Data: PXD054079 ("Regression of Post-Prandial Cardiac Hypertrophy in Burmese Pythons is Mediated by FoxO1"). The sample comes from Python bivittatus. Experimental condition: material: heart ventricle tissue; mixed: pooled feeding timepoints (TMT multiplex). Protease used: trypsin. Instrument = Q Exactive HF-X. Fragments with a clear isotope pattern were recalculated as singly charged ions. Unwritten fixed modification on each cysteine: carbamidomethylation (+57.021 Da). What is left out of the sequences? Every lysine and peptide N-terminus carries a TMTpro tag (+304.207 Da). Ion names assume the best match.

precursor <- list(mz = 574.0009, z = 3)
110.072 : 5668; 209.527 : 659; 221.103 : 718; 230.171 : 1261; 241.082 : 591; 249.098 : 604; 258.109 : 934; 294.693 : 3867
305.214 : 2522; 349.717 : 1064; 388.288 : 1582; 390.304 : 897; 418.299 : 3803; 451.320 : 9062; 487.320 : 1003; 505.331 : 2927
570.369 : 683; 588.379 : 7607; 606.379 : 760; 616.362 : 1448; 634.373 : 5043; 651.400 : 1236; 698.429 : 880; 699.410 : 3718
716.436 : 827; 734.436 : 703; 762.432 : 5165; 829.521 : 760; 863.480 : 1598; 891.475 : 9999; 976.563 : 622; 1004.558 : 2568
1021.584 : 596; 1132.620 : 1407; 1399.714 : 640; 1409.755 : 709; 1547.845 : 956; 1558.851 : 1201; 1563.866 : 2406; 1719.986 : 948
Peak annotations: {"110.072": "Imm-H", "258.109": "EQ internal", "294.693": "y2 2+", "305.214": "intact tag", "390.304": "a1", "418.299": "b1", "451.320": "y1", "487.320": "b2-H2O", "505.331": "b2", "570.369": "y2-H2O", "588.379": "y2", "606.379": "a3", "616.362": "b3-H2O", "634.373": "b3", "698.429": "y3-H2O", "699.410": "y3-NH3", "716.436": "y3", "734.436": "a4", "762.432": "b4", "829.521": "y4", "863.480": "a5", "891.475": "b5", "976.563": "a6", "1004.558": "b6", "1132.620": "b7", "1719.986": "precursor"}
Best hit: LSEQELQHK
Confidence: 0.99
Modifications: only the fixed ones; Formula: C63[13C]14H128N16[15N]4O23; Monoisotopic mass: 1718.9812 Da; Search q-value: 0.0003; Taxon: Python bivittatus; Precursor neutral mass: 1718.981 Da